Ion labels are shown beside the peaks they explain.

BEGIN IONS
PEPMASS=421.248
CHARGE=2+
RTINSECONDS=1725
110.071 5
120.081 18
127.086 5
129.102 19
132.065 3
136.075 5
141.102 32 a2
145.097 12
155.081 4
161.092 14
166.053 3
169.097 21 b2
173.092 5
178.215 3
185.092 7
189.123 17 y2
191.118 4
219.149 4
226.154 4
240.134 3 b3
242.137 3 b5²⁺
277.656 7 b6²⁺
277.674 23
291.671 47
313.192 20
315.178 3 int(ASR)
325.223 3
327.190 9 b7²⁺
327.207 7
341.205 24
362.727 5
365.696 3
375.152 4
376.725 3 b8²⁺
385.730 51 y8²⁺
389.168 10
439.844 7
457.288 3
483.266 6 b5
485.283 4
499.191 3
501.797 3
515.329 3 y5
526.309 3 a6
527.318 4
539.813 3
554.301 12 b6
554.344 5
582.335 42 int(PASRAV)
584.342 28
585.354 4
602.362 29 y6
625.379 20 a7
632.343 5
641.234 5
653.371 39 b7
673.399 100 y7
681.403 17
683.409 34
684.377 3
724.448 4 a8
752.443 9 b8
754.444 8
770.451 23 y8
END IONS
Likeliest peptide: APASRAVVA - 0.99
Modified residues: none; Intensity explained: 52%; Bond coverage: 8 of 8; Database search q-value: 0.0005; Observed mass: 840.481 Da

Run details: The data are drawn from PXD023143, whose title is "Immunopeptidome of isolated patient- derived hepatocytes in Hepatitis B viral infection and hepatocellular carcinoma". Origin (species): Homo sapiens. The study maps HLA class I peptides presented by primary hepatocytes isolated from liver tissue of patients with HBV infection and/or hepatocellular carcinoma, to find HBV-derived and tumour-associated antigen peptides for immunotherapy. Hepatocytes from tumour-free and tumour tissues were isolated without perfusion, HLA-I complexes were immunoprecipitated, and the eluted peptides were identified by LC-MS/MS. The peptides were not produced by a protease digestion step. Spectra from Orbitrap Fusion Lumos, fragmentation method HCD.